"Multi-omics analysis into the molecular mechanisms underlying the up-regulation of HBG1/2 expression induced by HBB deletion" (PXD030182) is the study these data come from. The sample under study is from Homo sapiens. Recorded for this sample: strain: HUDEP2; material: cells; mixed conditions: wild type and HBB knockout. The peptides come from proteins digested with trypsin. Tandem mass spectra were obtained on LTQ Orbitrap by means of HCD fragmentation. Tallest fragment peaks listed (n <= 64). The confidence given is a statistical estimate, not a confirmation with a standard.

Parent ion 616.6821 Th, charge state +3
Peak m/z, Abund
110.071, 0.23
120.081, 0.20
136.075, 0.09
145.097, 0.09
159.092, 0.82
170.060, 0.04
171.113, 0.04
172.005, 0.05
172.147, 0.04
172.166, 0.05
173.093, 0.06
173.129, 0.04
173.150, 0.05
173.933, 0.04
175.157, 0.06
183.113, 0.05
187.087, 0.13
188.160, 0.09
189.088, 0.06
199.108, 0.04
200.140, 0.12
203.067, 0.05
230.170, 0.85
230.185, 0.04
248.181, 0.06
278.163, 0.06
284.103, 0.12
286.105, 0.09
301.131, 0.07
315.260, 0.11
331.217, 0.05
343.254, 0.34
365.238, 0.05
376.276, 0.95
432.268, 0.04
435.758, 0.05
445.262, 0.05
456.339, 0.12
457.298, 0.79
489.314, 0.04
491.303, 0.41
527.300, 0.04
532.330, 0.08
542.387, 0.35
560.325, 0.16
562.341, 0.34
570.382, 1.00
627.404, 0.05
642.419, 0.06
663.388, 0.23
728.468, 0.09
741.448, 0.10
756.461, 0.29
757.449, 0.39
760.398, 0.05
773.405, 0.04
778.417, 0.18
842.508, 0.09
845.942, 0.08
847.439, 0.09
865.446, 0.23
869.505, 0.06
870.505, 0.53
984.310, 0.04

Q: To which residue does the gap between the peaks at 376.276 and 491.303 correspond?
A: The spacing of 115.027 matches aspartate (D), whose residue mass is 115.027.

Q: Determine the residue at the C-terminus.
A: K = lysine.

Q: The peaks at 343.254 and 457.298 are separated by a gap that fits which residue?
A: The gap equals 114.044 and corresponds to asparagine (N), which has a residue mass of 114.043.

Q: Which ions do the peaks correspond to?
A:
  376.276 y1 +K(tmt)
  491.303 y2 +D
  562.341 y3 +A
  663.388 y4 +T
  778.417 y5 +D
  865.446 y6 +S
  343.254 b1 +(tmt)-L
  457.298 b2 +N
  570.382 b3 +I
  756.461 b4 +W
  870.505 b5 +N
  760.398 y5-H2O
  847.439 y6-H2O
  315.260 a1
  542.387 a3
  728.468 a4
  842.508 a5
  145.097 int. TA-CO
  173.093 int. TA
  203.067 int. SD
  301.131 int. WN
  527.300 int. IWNI
  159.092 W immonium
  230.170 intact tag

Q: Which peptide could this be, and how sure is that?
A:
1. (tmt)-LNIWNISDTADK(tmt)	99%